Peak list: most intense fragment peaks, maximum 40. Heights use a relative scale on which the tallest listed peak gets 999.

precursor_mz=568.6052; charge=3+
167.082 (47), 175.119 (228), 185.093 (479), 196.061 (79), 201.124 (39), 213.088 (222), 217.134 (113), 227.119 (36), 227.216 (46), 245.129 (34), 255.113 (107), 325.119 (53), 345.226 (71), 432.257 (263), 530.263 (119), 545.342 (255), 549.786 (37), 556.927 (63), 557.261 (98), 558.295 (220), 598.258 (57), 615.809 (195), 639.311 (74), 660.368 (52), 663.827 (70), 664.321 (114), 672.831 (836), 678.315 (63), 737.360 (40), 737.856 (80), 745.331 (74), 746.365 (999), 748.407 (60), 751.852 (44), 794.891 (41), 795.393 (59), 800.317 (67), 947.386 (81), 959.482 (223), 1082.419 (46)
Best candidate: DPFNDRPDSDLSAVR
Confidence in the match: 0.99
Lower-ranked matches: none found
Mods: none
Error: +1.6 ppm
Cleavages seen: 11 of 14
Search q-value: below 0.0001
Measured neutral mass: 1702.794 Da
Order taken from the database: P7-S9, A13-V14
Assignments:
m/z 746.365: y13^2
m/z 672.831: y12^2
m/z 185.093: a2
m/z 432.257: y4
m/z 545.342: y5
m/z 175.119: y1
m/z 959.482: y9
m/z 213.088: b2
m/z 558.295: y10^2
m/z 615.809: y11^2
m/z 530.263: y14^3
m/z 664.321: y12-NH3^2
m/z 217.134: int(PF-CO)
m/z 737.856: y13-NH3^2
m/z 745.331: b6
m/z 345.226: y3
m/z 663.827: y12-H2O^2
m/z 795.393: y14^2 iso1
m/z 660.368: y6
m/z 794.891: y14^2
m/z 737.360: y13-H2O^2
m/z 201.124: int(LS)
m/z 549.786: y10-NH3^2
m/z 245.129: int(PF)

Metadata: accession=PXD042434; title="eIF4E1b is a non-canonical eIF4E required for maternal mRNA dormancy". Sample organism: Danio rerio. The study asks how the germline-specific cap-binding protein eIF4E1b stores and represses maternal mRNAs in zebrafish. Interaction partners were identified by anti-GFP immunoprecipitation with mass spectrometry from oocytes and embryos expressing GFP-tagged eIF4E1b or eIF4E1c, with wild-type lysates as bead controls. TMT proteomics of embryo stages and proteomics of mutant gonads were also performed. Proteins were proteolysed with trypsin. Fragmented using HCD.